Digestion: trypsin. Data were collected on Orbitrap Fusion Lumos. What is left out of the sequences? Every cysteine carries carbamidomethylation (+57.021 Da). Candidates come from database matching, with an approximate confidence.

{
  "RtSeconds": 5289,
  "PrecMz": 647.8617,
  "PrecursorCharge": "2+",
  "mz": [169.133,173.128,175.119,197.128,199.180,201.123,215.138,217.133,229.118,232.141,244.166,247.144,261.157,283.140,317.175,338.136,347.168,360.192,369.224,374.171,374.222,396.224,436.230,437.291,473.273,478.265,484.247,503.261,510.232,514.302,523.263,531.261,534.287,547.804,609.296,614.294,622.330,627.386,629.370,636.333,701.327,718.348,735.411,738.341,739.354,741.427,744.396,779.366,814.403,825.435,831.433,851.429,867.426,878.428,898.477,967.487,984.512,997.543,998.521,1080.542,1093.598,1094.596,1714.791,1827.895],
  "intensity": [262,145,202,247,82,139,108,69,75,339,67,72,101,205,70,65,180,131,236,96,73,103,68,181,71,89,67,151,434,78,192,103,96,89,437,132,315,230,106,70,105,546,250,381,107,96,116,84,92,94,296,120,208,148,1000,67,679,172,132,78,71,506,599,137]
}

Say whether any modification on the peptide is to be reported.
No modifications to list.

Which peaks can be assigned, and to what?
175.119: y1 +R
436.230: y4 +GGF
523.263: y5 +S
622.330: y6 +V
735.411: y7 +L
898.477: y8 +Y
997.543: y9 +V
1094.596: y10 +P
547.804: y10 2+
201.123: b2 +SI
173.128: a2
360.192: int(PVY)
473.273: int(IPVY)

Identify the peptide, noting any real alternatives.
{"SIPVYLVSGGFR": 0.99}